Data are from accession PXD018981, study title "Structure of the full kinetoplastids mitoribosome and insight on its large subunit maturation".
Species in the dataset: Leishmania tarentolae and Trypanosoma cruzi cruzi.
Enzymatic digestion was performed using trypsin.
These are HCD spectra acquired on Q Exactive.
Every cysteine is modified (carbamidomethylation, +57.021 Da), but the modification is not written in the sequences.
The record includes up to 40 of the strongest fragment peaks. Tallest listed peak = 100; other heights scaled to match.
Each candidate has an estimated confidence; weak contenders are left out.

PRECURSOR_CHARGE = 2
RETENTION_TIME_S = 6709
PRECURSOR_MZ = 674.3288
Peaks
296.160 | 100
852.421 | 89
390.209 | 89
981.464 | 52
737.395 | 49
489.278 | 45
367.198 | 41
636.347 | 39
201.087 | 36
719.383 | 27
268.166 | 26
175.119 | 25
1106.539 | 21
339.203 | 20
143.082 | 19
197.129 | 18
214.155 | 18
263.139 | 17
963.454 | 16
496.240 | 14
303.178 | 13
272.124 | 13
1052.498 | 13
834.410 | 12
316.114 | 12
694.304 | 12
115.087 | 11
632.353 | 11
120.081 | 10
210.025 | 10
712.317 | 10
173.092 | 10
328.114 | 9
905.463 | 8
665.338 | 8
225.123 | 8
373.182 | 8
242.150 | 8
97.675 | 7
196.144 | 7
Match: [Gln->pyro-Glu]-QLAAEDTFVSQR
Estimated confidence: 99%
Could also be: nothing close
Mods: cyclisation to pyroglutamate on the N-terminus | Molecular formula: C58H90N16O21 | Calculated mass: 1346.6466 Da | Precursor mass error: -2.7 ppm | Matched intensity: 87% | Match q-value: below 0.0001 | Source protein: Uncharacterized protein (LtaPh_0503500, A0A640K7X8) | Taxon: Leishmania tarentolae | Observed mass: 1346.643 Da | Order not shown by the fragments: Q1-L2
Peak labels: 115.087 int. AA-CO, 120.081 imm(F), 143.082 int. AA, 173.092 int. AE-CO, 175.119 y1+, 197.129 a2+, 201.087 int. AE, 225.123 b2+, 268.166 a3+, 272.124 int. AAE, 296.160 b3+, 303.178 y2+, 316.114 int. AED, 339.203 a4+, 367.198 b4+, 373.182 y3-NH3+, 390.209 y3+, 489.278 y4+, 496.240 b5+, 636.347 y5+, 694.304 b7-H2O+, 712.317 b7+, 719.383 y6-H2O+, 737.395 y6+, 834.410 y7-H2O+, 852.421 y7+, 963.454 y8-H2O+, 981.464 y8+, 1052.498 y9+